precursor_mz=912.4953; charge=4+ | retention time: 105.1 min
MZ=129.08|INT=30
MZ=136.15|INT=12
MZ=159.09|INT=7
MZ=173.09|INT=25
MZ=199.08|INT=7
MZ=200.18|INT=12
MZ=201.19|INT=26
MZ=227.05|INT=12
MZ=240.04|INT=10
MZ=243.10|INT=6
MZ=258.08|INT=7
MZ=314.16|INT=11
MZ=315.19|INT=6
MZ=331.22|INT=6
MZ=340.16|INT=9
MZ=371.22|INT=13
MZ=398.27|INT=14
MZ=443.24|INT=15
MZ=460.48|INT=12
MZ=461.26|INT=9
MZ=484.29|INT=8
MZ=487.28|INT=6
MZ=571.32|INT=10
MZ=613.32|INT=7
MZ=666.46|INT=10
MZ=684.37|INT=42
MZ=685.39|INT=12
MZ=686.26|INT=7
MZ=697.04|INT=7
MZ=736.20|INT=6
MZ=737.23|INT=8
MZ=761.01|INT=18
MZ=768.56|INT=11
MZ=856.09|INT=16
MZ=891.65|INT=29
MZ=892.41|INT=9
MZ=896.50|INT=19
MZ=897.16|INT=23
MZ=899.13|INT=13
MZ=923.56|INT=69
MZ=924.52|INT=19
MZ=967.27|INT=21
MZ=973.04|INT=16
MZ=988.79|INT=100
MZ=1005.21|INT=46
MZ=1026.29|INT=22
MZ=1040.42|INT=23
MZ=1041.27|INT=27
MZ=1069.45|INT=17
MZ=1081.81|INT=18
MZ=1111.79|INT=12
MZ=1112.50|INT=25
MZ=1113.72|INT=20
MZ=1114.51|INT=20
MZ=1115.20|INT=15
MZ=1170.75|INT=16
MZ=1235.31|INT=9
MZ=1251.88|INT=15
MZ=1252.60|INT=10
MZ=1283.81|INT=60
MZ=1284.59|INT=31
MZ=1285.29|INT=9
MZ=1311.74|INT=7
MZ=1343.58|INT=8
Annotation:
| m/z | ion |
|---|---|
| 331.22 | y2 |
| 460.48 | y3 |
| 761.01 | y12²⁺ |
| 923.56 | y15²⁺ |
| 1005.21 | y16²⁺ |
| 1040.42 | y17²⁺ |
| 1170.75 | y19²⁺ |
| 1235.31 | y20²⁺ |
| 1283.81 | y21²⁺ |
| 899.13 | y22³⁺ |
| 988.79 | y25³⁺ |
| 201.19 | b2 |
| 314.16 | b3 |
| 571.32 | b5 |
| 684.37 | b6 |
| 1081.81 | b10 |
| 666.46 | b6-H2O |
| 173.09 | a2 |
| 443.24 | b4 or y3-NH3 |
| 136.15 | imm(Y) |
| 159.09 | imm(W) |
| 685.39 | b6+i |
Best hit: SLIEKIPTAKPELFAYPLDWSIVDSILM(ox)ERR
ID confidence: almost certain
Other candidates: -
Monoisotopic mass: 3645.9480 Da; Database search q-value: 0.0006; Protein: RNA-binding protein 25 (Rbm25, B2RY56); Position in protein: 735-765; Neutral mass: 3645.952 Da

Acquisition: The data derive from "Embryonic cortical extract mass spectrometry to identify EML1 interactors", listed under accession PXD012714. This sample is of Mus musculus origin. Experimental condition: strain: Swiss; material: embryonic cerebral cortex lysate; time: embryonic day 13.5; extract: Strep-Tactin pull-down, on-bead tryptic digest. The digesting enzyme was trypsin. MS2 spectra: HCD, acquired on Orbitrap Fusion. Fragment masses are of low resolution, good to about 0.5 m/z.